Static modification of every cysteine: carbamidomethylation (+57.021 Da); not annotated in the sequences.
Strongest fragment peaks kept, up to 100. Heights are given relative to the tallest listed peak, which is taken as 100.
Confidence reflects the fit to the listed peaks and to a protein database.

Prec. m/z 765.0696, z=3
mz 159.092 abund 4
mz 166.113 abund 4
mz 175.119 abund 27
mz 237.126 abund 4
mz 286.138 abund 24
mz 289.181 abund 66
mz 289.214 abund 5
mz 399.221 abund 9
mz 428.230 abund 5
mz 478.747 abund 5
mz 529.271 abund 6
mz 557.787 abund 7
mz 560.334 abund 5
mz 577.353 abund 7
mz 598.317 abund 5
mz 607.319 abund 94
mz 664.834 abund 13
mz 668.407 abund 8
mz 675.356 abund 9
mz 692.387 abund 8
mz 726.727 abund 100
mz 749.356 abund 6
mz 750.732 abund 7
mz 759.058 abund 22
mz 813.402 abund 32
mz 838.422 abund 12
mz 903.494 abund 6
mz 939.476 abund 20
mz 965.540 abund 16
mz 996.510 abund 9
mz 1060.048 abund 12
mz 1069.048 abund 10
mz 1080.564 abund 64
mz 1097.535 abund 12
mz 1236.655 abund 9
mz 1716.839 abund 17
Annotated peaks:
mz,ion
175.119,y1
166.113,y2++
577.353,y4
289.181,y4++
692.387,y5
428.230,y6++
478.747,y7++
529.271,y8++
557.787,y9++
607.319,y10++
664.834,y11++
813.402,y14++
726.727,y19+++
286.138,b3
399.221,b4
668.407,b6
965.540,b9
1080.564,b10
1236.655,b12
1716.839,b16
1060.048,b19++
560.334,y4-NH3
675.356,y5-NH3
838.422,y6-NH3
939.476,y7-NH3
1097.535,y9-NH3
598.317,y10-H2O++
759.058,parent-H2O+++
Top candidate: DGLILRPAEDVGTTYDVFRR
Probability: 0.99
Mods: none; Monoisotopic mass: 2292.1862 Da; Mass error: +0.3 ppm; Intensity explained: 92%; Bonds covered: 14 of 19; Organism: Aspergillus brasiliensis; Precursor neutral mass: 2292.187 Da

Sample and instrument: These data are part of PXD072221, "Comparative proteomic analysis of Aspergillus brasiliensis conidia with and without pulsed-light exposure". Sample origin: Aspergillus brasiliensis CBS 101740. The digesting enzyme was trypsin. Measured on Q Exactive HF.